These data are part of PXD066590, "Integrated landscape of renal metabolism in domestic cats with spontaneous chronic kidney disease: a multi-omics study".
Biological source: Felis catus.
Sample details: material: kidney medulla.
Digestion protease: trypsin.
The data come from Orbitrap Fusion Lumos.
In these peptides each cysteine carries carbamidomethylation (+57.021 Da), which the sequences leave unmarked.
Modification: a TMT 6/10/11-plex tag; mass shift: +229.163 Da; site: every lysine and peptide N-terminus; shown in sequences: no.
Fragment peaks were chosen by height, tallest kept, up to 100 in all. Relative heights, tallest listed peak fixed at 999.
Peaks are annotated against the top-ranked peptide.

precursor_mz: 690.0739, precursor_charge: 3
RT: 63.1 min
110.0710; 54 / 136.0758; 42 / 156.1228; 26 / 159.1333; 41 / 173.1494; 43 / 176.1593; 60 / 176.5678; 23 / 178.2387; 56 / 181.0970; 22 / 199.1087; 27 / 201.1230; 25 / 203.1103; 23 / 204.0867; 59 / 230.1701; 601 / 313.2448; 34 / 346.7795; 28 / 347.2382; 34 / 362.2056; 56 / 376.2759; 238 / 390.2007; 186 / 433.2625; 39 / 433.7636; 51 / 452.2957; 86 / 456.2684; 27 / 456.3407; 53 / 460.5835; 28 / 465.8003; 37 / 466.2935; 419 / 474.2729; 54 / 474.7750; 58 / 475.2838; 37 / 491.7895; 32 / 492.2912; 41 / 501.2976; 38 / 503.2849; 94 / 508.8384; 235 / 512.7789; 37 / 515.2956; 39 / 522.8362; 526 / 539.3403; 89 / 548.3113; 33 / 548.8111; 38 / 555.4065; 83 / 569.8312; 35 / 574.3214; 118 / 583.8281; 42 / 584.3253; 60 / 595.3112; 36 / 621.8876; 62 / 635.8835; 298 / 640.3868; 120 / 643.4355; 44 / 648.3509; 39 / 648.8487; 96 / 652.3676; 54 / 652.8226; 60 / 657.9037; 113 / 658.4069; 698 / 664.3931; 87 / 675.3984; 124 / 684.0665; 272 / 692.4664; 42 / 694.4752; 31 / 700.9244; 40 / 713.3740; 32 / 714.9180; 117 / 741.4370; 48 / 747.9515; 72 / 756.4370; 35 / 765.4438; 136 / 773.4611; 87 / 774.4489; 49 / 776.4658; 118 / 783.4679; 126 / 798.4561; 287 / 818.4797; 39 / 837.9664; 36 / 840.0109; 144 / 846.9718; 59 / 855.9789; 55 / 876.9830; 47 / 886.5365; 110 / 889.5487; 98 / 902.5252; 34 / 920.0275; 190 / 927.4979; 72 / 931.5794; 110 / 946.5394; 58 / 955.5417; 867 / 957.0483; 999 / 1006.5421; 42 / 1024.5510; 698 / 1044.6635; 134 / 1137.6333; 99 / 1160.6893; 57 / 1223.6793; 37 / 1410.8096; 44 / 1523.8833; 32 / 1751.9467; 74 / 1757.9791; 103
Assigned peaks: 376.2759 = y1 +K, 539.3403 = y2 +Y, 640.3868 = y3 +T, 741.4370 = y4 +T, 798.4561 = y5 +G, 927.4979 = y6 +E, 1024.5510 = y7 +P, 512.7789 = y7 2+, 1137.6333 = y8 +L, 747.9515 = y9 2+ +K, 783.4679 = y10 2+ +A, 840.0109 = y11 2+ +L, 390.2007 = b1 +C, 503.2849 = b2 +L, 574.3214 = b3 +A, 931.5794 = b4 +K, 466.2935 = b4 2+, 1044.6635 = b5 +L, 522.8362 = b5 2+, 635.8835 = b7 2+ +PE, 664.3931 = b8 2+ +G, 714.9180 = b9 2+ +T, 765.4438 = b10 2+ +T, 846.9718 = b11 2+ +Y, 1006.5421 = y7-H2O, 1410.8096 = b9-H2O, 756.4370 = b10-H2O 2+, 837.9664 = b11-H2O 2+, 362.2056 = a1, 684.0665 = precursor-H2O 3+, 136.0758 = imm Y, 230.1701 = whole tag
First choice: CLAKLPEGTTYK
Assignment confidence: 0.99
Chemical formula: C85[13C]12H161N18[15N]3O25S
Theoretical neutral mass: 2067.2007 Da
Precursor error: -0.4 ppm
Matched intensity: 47%
Protein match: Serotransferrin (TF, A0ABI7XZV6)
Species: Felis catus